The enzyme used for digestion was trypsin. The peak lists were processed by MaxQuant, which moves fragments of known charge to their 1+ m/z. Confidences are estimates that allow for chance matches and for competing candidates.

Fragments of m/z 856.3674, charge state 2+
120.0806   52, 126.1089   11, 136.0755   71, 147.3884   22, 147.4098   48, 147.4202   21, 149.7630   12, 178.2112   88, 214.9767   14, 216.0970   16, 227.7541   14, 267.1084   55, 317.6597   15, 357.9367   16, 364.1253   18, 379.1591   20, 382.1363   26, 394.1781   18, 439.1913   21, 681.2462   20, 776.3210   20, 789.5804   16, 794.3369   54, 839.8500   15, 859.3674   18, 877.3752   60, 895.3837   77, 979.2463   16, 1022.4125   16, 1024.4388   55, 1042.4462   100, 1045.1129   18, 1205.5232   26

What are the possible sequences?
EHDPSDITFYTNMAA, 0.99

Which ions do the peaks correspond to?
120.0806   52 [F immonium], 126.1089   11 [unassigned], 136.0755   71 [Y immonium], 147.3884   22 [unassigned], 147.4098   48 [unassigned], 147.4202   21 [unassigned], 149.7630   12 [unassigned], 178.2112   88 [unassigned], 214.9767   14 [unassigned], 216.0970   16 [TN internal], 227.7541   14 [unassigned], 267.1084   55 [b2], 317.6597   15 [unassigned], 357.9367   16 [unassigned], 364.1253   18 [b3-H2O], 379.1591   20 [YTN internal], 382.1363   26 [b3], 394.1781   18 [unassigned], 439.1913   21 [b8-H2O^2], 681.2462   20 [b6], 776.3210   20 [b13^2], 789.5804   16 [unassigned], 794.3369   54 [b7], 839.8500   15 [unassigned], 859.3674   18 [unassigned], 877.3752   60 [b8-H2O], 895.3837   77 [b8], 979.2463   16 [unassigned], 1022.4125   16 [unassigned], 1024.4388   55 [b9-H2O], 1042.4462   100 [b9], 1045.1129   18 [unassigned], 1205.5232   26 [b10]

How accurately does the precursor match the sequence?
The calculated value is m/z 856.3671, and the resulting error is +0.4 ppm.

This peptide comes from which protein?
Stress-induced-phosphoprotein 1 (LOC113497453, A0A7E5VWU5, Trichoplusia ni), residues 255 to 269.

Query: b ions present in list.
b2, b3, b6, b7, b8, b9, b10 and b13.